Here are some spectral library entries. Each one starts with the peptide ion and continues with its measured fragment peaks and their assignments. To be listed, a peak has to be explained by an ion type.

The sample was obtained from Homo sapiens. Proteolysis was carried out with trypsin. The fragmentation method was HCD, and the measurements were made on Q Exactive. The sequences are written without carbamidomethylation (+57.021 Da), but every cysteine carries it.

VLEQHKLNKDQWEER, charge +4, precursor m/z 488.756
101.07	18	immonium Q
102.06	19	immonium E
110.07	56	immonium H
159.09	10	immonium W
175.12	47	y1
185.16	100	a2
213.16	21	b2
215.14	62	internal LE-CO
243.13	36	internal LE
244.09	9	internal DQ
266.16	21	internal HK
304.16	62	y2
377.16	15	internal EQH-H2O
395.17	13	internal EQH
433.20	40	y3
494.92	35	y11+++
495.73	20	y7++
552.75	22	y8++
580.62	39	y13+++
609.30	26	y9++
618.31	90	y14+++
619.28	62	y4
664.83	12	y10-NH3++
673.35	57	y10++
730.31	25	y5-NH3
741.87	63	y11++
747.34	65	y5
796.90	17	y12-H2O++
797.39	25	y12-NH3++
797.89	27	y12-NH3++ isotope
805.90	14	y12++
862.37	81	y6
870.43	9	y13++
870.93	12	y13++ isotope
990.46	16	y7
1104.50	21	y8
1217.59	26	y9
1345.68	9	y10
Probability: 99%

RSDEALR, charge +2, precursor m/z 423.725
112.09	14	immonium R-NH3
158.09	31	y1-NH3
175.12	100	y1
227.11	50	b2-NH3
244.14	27	b2
271.18	12	y2-NH3
288.20	10	y2
359.17	70	b3
359.24	35	y3
414.72	16	parent-H2O++
415.21	10	parent-NH3++
470.27	6	y4-H2O
488.21	10	b4
488.28	82	y4
531.25	6	a5
559.25	27	b5
585.30	16	y5-H2O
603.31	64	y5
644.34	22	a6
672.33	23	b6
Probability: 85%
Runners-up: SRDEALR	10%

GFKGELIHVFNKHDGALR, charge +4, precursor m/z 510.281
102.06	29	immonium E
110.07	100	immonium H
120.08	46	immonium F
175.12	33	y1
177.10	40	a2
288.20	10	y2
300.16	10	internal GEL
334.68	25	y6++
416.26	30	y4
431.90	13	y11+++
531.29	34	y5
569.31	15	y15+++
578.81	13	y10++
579.31	14	y10++ isotope
612.01	10	y16+++
632.34	11	b6
647.34	22	y11++
668.35	22	y6
745.42	12	b7
1057.55	14	y9
Probability: 99%

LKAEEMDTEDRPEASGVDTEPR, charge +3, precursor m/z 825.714
175.12	3	y1
225.16	2	b2-NH3
242.19	17	b2
255.14	4	y2-NH3
272.17	22	y2
295.21	1	b3-H2O
313.22	6	b3
329.18	1	internal KAE
330.13	2	internal AEE
442.26	2	b4
502.26	18	y4
571.31	2	b5
657.32	14	y12++
659.80	2	b11++
714.84	8	y13++
779.36	2	y14++
788.02	23	y21+++
819.71	2	parent-H2O+++
829.88	16	y15++
887.40	12	y16++
931.45	3	y9
952.92	18	y17++
987.44	4	b18++
1008.43	3	y18-H2O++
1017.44	21	y18++
1072.95	4	y19-H2O++
1081.96	25	y19++
1102.49	4	b20++
1108.47	3	y20-H2O++
1108.97	4	y20-H2O++ isotope
1117.48	100	y20++
1157.54	6	y11
1181.53	3	y21++
Probability: 99%

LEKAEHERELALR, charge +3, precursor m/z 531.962
102.06	7	immonium E
110.07	4	immonium H
158.09	3	y1-NH3
175.12	17	y1
200.14	7	internal KA
215.14	28	a2
243.13	9	b2
288.20	2	y2
379.24	4	y6++
443.76	3	y7++
451.25	16	y11+++
472.32	3	y4
494.27	5	y12+++
503.77	3	y8-NH3++
512.29	17	y8++
576.81	17	y9++
601.37	3	y5
603.82	5	y10-NH3++
612.33	79	y10++
667.37	2	y11-H2O++
667.86	9	y11-NH3++
676.37	100	y11++
731.89	6	y12-H2O++
732.39	8	y12-NH3++
740.90	49	y12++
Probability: 99%

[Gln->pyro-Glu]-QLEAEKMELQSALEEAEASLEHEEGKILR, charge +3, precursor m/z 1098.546
102.06	21	immonium E
110.07	17	immonium H
175.12	49	y1
201.09	70	internal EA
225.12	24	b2
243.13	18	internal LE
288.20	19	y2
312.12	20	internal EAE-H2O
330.13	25	internal EAE
354.17	93	b3
401.29	22	y3
425.20	88	b4
491.28	59	y8++
502.27	15	internal KMEL
554.24	46	b5
555.80	16	y9++
586.40	46	y5
612.34	17	y10++
626.80	31	b11-H2O++
635.80	18	b11++
655.86	32	y11++
662.32	38	b12-H2O++
691.37	42	y12++
715.45	47	y6
727.86	17	b13++
755.89	16	y13++
791.41	33	y14++
795.37	27	b7-H2O
813.38	59	b7
844.49	60	y7
855.93	27	y15++
920.46	31	y16++
942.42	69	b8
977.00	30	y17++
981.55	98	y8
1012.52	31	y18++
1055.51	34	b9
1056.03	73	y19++
1110.59	78	y9
1120.06	47	y20++
1176.60	54	y21++
1183.56	32	b10
1223.68	39	y10
1232.12	16	y22-H2O++
1241.13	73	y22++
1306.65	100	y23++
1310.71	84	y11
1341.64	29	b12
1370.69	37	y24++
1381.74	61	y12
1454.72	17	b13
1510.78	39	y13
1581.82	33	y14
1710.87	20	y15
1839.91	16	y16
Probability: 99%